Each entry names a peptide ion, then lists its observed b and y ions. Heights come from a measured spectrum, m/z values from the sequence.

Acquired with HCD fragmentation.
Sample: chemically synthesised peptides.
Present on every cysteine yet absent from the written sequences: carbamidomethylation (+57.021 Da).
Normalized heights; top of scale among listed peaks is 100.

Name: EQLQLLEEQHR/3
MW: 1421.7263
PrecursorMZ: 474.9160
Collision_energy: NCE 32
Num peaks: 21
156.593 4 y2^2
175.119 46 y1
220.622 2 y3^2
258.108 23 b2
285.143 8 y4^2
312.178 24 y2
349.664 28 y5^2
371.193 6 b3
406.206 63 y6^2
440.236 29 y3
462.749 50 y7^2
499.251 4 b4
526.778 11 y8^2
569.279 56 y4
583.320 25 y9^2
612.335 7 b5
698.322 100 y5
811.406 58 y6
924.490 47 y7
1052.548 1 y8
1111.563 1 b9

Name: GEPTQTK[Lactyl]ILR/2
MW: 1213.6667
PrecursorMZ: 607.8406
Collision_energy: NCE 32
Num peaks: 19
175.119 24 y1
187.071 17 b2
284.124 1 b3
288.203 11 y2
351.729 1 y5^2
385.172 2 b4
401.287 7 y3
415.758 2 y6^2
466.282 6 y7^2
513.230 2 b5
514.809 100 y8^2
520.785 1 b9^2
601.403 10 y4
614.278 1 b6
702.451 27 y5
814.394 1 b7
830.509 33 y6
931.557 34 y7
1028.610 38 y8

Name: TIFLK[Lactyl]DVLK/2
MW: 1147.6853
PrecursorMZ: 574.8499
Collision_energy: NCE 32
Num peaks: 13
147.113 34 y1
215.139 67 b2
260.197 4 y2
359.265 7 y3
362.207 12 b3
394.250 1 y6^2
467.784 12 y7^2
474.292 8 y4
674.408 41 y5
675.408 18 b5
787.492 44 y6
934.561 100 y7
1047.645 1 y8